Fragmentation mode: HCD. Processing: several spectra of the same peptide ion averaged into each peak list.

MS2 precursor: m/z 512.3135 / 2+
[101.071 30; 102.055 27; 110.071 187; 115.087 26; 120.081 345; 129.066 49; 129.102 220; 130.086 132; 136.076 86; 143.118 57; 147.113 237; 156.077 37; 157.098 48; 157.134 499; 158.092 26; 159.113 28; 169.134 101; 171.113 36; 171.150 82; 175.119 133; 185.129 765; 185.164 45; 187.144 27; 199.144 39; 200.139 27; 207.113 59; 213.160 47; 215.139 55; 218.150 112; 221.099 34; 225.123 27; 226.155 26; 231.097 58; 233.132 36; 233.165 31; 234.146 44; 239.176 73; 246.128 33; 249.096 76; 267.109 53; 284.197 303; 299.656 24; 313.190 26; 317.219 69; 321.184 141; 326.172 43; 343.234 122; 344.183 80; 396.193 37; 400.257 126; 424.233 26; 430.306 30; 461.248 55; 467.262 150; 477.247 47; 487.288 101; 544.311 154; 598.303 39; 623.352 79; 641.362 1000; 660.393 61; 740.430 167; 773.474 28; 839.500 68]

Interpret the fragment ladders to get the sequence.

The precursor at m/z 512.3135, charge 2+, has a neutral mass of 1022.612 Da.

The y series goes from the C-terminus, and its starting value is water plus a proton (19.018):
y1 147.113: +128.095 = K
y3 343.234: +196.121 = a gap that fits P + V (order open)
y4 400.257: +57.023 = G
y5 487.288: +87.031 = S
y6 544.311: +57.023 = G
y7 641.362: +97.051 = P
y8 740.430: +99.068 = V
y9 839.500: +99.070 = V
Last y ion to MH+: 184.12 = a gap that fits A + L/I (order open)

Reading from the N-terminal end, the b series starts at a proton (1.007):
b2 185.129: +184.122 = a gap that fits A + L/I (order open)
b3 284.197: +99.068 = V

Putting the steps together: {184.122}VVPGSG{196.121}K. This is not a full sequence.

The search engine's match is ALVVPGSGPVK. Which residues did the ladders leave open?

184.122 Da is AL, whose residues add up to 184.121.
196.121 Da is PV, whose residues add up to 196.121.
Calculated mass 1022.612 Da; observed 1022.612 Da.

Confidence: 0.99
Identified fragments:
147.11	y1
343.23	y3
400.26	y4
487.29	y5
544.31	y6
641.36	y7
321.18	y7^2
740.43	y8
839.50	y9
185.13	b2
284.20	b3
129.10	y1-18
130.09	y1-17
623.35	y7-18
157.13	a2
171.15	internal VV-28
185.16	internal LV-28
199.14	internal VV
213.16	internal LV
396.19	internal PGSGP